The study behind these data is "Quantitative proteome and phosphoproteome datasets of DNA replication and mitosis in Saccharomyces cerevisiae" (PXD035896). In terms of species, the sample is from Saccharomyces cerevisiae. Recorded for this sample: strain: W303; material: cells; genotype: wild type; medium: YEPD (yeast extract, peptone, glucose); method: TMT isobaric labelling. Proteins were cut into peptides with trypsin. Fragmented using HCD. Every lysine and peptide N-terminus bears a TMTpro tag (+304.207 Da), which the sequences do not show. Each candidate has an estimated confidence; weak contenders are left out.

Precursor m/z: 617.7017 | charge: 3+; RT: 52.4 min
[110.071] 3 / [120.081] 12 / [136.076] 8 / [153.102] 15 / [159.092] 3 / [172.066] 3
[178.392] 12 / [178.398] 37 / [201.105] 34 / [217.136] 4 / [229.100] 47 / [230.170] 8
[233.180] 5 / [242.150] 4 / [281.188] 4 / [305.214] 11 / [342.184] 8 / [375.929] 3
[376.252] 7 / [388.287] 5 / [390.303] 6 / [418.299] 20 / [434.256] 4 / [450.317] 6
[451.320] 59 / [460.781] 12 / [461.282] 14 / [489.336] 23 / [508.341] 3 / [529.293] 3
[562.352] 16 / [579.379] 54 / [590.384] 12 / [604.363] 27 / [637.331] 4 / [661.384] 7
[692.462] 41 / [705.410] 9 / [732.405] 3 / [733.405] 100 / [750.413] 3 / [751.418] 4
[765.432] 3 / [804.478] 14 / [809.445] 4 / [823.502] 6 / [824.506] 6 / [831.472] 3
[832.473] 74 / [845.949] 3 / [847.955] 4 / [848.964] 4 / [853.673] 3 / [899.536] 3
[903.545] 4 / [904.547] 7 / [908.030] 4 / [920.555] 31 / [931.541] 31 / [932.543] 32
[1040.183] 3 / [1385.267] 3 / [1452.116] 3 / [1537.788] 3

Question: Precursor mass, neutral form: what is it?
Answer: The neutral mass is 1850.083 Da, from (m/z − 1.00728) × 3.

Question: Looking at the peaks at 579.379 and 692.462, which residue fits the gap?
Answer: That is a gap of 113.083, so it matches leucine or isoleucine (L/I) (residue mass 113.084).

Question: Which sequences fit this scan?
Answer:
  IADEVVPMIQK [high]

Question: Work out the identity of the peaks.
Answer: 451.320 -> y1, 579.379 -> y2, 692.462 -> y3, 823.502 -> y4, 920.555 -> y5, 460.781 -> y5^2, 418.299 -> b1, 489.336 -> b2, 604.363 -> b3, 733.405 -> b4, 832.473 -> b5, 931.541 -> b6, 562.352 -> y2-17, 390.303 -> a1, 705.410 -> a4, 804.478 -> a5, 903.545 -> a6, 201.105 -> internal PM-28, 229.100 -> internal PM, 242.150 -> internal IQ, 342.184 -> internal PMI, 305.214 -> cleaved tag, 824.506 -> y4 iso1, 932.543 -> b6 iso1

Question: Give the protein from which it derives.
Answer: Inner kinetochore subunit MHF2 (MHF2, Q3E829), residues 22 to 32.

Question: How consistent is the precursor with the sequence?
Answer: Calculated m/z 617.7017 implies an error of 0.0 ppm.

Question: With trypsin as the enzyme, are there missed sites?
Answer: Missed sites: 0.